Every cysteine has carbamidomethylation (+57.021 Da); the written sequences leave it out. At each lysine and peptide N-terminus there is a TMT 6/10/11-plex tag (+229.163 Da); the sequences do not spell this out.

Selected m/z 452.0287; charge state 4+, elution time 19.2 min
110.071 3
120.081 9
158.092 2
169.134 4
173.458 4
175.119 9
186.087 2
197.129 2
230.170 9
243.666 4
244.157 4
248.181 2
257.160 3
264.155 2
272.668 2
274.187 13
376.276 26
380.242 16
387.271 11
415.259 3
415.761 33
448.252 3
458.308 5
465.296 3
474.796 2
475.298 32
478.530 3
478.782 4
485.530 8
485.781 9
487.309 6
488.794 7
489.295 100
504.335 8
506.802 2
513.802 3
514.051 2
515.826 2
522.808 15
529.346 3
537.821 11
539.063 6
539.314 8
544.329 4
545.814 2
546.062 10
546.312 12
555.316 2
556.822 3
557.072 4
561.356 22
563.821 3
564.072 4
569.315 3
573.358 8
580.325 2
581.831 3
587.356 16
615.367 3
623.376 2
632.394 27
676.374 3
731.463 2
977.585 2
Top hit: GKDAFPVAGQK (prob. 0.99)
Modified residues: only the fixed ones
Chemical formula: C74[13C]12H140N17[15N]3O21
Intensity explained: 57%
Organism: Homo sapiens
Neutral mass: 1804.086 Da
Fragment assignments:
110.071 3 ?
120.081 9 immonium F
158.092 2 int(GQ-28)
169.134 4 int(PV-28)
173.458 4 ?
175.119 9 ?
186.087 2 int(GQ)
197.129 2 int(PV)
230.170 9 tag ion
243.666 4 ?
244.157 4 y2-17^2
248.181 2 ?
257.160 3 ?
264.155 2 ?
272.668 2 y3-17^2
274.187 13 ?
376.276 26 y1
380.242 16 b3^2
387.271 11 ?
415.259 3 ?
415.761 33 b4^2
448.252 3 ?
458.308 5 ?
465.296 3 ?
474.796 2 ?
475.298 32 ?
478.530 3 ?
478.782 4 ?
485.530 8 ?
485.781 9 ?
487.309 6 y2-17
488.794 7 ?
489.295 100 b5^2
504.335 8 y2
506.802 2 ?
513.802 3 ?
514.051 2 ?
515.826 2 ?
522.808 15 ?
529.346 3 ?
537.821 11 b6^2
539.063 6 ?
539.314 8 ?
544.329 4 y3-17
545.814 2 ?
546.062 10 ?
546.312 12 ?
555.316 2 ?
556.822 3 ?
557.072 4 ?
561.356 22 y3
563.821 3 ?
564.072 4 ?
569.315 3 ?
573.358 8 ?
580.325 2 ?
581.831 3 ?
587.356 16 b7^2
615.367 3 y4-17
623.376 2 ?
632.394 27 y4
676.374 3 ?
731.463 2 y5
977.585 2 b5

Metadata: Taxonomy: Homo sapiens. The enzyme used for digestion was trypsin. The instrument in this experiment was Orbitrap Fusion; ions were fragmented by HCD.